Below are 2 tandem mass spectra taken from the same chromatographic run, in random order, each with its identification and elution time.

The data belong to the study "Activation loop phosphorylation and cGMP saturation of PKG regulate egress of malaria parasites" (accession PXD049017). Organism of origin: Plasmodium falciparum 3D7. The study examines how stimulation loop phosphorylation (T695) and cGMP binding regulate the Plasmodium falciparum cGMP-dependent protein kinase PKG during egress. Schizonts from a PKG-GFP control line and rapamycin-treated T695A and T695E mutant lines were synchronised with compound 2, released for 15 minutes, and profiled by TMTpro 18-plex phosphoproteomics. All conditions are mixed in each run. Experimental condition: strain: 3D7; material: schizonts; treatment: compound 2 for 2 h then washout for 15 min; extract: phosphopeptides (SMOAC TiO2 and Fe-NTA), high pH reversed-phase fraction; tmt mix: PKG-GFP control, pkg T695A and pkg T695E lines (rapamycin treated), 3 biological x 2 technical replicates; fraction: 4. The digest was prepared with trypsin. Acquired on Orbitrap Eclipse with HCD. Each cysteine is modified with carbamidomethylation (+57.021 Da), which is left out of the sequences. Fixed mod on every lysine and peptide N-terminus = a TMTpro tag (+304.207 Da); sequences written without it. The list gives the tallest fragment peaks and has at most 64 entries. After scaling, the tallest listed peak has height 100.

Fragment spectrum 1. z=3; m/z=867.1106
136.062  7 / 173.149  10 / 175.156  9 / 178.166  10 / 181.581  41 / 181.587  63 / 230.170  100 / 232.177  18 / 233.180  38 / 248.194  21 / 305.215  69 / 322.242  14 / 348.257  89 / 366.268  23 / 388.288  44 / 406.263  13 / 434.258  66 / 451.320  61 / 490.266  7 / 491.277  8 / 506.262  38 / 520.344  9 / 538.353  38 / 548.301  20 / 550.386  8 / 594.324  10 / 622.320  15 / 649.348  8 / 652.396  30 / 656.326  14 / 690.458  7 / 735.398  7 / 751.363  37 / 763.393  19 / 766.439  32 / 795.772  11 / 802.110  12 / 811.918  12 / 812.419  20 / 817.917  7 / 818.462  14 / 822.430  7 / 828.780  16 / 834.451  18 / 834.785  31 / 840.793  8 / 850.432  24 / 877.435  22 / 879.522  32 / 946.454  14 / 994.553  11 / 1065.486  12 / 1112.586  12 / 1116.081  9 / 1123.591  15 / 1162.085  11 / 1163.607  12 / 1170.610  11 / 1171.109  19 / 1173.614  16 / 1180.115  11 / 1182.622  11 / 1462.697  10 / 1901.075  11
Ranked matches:
1) ENTNNS[Phospho]KEDINNSK - 99%
Peak labels:
m/z 305.215: tag ion
m/z 406.263: a_1+
m/z 434.258: b_1+
m/z 451.320: y_1+
m/z 520.344: y_2-H2O+
m/z 538.353: y_2+
m/z 548.301: b_2+
m/z 649.348: b_3+
m/z 652.396: y_3+
m/z 735.398: a_4+
m/z 763.393: b_4+
m/z 766.439: y_4+
m/z 811.918: b_9-H3PO4++
m/z 812.419: b_9-H3PO4++ iso1
m/z 834.451: parent-H3PO4+++
m/z 834.785: parent-H3PO4+++ iso1
m/z 877.435: b_5+
m/z 879.522: y_5+
m/z 946.454: b_6-H3PO4+
m/z 994.553: y_6+
m/z 1123.591: y_7+
RT: 41.1 min

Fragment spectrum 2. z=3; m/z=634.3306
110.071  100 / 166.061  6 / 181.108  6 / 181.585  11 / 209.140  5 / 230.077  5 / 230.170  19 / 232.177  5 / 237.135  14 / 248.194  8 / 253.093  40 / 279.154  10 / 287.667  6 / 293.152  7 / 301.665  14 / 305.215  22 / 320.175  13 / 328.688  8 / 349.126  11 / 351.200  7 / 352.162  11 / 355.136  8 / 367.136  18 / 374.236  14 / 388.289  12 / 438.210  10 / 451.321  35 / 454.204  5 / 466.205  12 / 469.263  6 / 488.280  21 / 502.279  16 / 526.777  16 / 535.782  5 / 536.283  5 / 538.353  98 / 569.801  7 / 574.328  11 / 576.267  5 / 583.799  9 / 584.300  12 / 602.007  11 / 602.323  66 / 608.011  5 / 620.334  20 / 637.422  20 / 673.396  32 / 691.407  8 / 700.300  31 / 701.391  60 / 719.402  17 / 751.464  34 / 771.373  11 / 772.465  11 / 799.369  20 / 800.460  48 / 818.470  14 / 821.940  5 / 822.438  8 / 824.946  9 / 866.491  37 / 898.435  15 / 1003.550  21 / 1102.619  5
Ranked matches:
1) S[Phospho]NNVVHDNVSK - 99%
Peak labels:
m/z 110.071: H immonium
m/z 209.140: VH-CO internal
m/z 230.077: DN internal
m/z 237.135: VH internal
m/z 253.093: HD internal
m/z 305.215: tag ion
m/z 352.162: VHD internal
m/z 367.136: HDN internal
m/z 451.321: y_1+
m/z 466.205: VHDN internal
m/z 469.263: b_6-H3PO4++
m/z 488.280: b_2-H3PO4+
m/z 502.279: y_6++
m/z 526.777: b_7-H3PO4++
m/z 538.353: y_2+
m/z 583.799: b_8-H3PO4++
m/z 584.300: b_8-H3PO4++ iso1
m/z 602.323: b_3-H3PO4+
m/z 637.422: y_3+
m/z 700.300: b_3+
m/z 701.391: b_4-H3PO4+
m/z 751.464: y_4+
m/z 771.373: a_4+
m/z 799.369: b_4+
m/z 800.460: b_5-H3PO4+
m/z 866.491: y_5+
m/z 898.435: b_5+
m/z 1003.550: y_6+
m/z 1102.619: y_7+
RT: 39.3 min